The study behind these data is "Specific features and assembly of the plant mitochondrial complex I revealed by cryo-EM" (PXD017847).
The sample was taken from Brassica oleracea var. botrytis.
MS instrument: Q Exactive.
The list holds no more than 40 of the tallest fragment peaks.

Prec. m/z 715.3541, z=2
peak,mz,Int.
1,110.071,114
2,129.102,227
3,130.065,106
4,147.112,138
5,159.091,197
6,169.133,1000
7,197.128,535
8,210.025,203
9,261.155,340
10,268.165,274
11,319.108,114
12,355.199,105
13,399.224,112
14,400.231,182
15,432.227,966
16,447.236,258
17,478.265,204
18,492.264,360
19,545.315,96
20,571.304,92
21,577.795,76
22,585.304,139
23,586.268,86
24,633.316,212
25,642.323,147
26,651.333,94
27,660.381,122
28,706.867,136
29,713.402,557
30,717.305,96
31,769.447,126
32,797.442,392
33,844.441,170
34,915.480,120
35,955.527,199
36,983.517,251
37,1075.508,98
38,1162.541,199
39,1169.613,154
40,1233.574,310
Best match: PVASC[Carbamidomethyl]AMPALPGMK
Conf.: 99%
Mods: carbamidomethylation on C5; Elemental formula: C61H104N16O17S3; Monoisotopic mass: 1428.6927 Da; Intensity explained: 55%
Peak labels: 129.102 is y1-H2O; 147.112 is y1; 169.133 is a2; 197.128 is b2; 268.165 is b3; 319.108 is ASC[Carbamidomethyl] internal; 355.199 is b4; 432.227 is y4; 545.315 is y5; 586.268 is b6; 713.402 is y7; 717.305 is b7; 844.441 is y8; 915.480 is y9; 1075.508 is y10; 1162.541 is y11; 1233.574 is y12